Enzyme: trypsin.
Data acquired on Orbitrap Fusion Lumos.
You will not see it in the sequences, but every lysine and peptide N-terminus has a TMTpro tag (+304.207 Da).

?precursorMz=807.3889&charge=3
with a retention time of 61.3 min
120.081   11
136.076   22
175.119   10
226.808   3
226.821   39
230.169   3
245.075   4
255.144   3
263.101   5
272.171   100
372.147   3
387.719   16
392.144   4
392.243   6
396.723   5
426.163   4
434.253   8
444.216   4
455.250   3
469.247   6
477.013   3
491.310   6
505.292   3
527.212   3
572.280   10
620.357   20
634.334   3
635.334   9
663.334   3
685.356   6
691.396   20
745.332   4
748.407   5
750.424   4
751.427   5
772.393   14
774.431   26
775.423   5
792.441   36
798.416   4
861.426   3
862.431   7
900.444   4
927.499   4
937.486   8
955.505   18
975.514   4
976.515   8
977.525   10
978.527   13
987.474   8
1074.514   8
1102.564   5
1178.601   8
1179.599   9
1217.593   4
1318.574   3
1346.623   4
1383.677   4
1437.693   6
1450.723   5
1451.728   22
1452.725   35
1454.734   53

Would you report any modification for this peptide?
Nope.

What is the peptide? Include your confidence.
SVEATYFDESSQSIQGDPR (prob. 99%)

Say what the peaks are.
ion	m/z
y1	175.119
y2	272.171
y4	444.216
y5	572.280
y6	685.356
y7	772.393
y8	900.444
y9	987.474
y10	1074.514
y12	1318.574
b1	392.243
b2	491.310
b3	620.357
b4	691.396
b5	792.441
b6	955.505
b7	1102.564
b8	1217.593
b9	1346.623
y2-NH3	255.144
b5-H2O	774.431
b6-H2O	937.486
a6	927.499
int(DE)	245.075
int(FD)	263.101
int(FDE)	392.144
int(YFD)	426.163
int(TYFD)	527.212
immonium F	120.081
immonium Y	136.076

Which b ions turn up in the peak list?
b1, b2, b3, b4, b5, b6, b7, b8 and b9.

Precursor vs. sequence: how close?
The computed m/z is 807.3894; the error is therefore -0.6 ppm.

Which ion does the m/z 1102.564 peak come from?
Identity of m/z 1102.564: b7 - the first 7 residues (SVEATYF), charge 1+.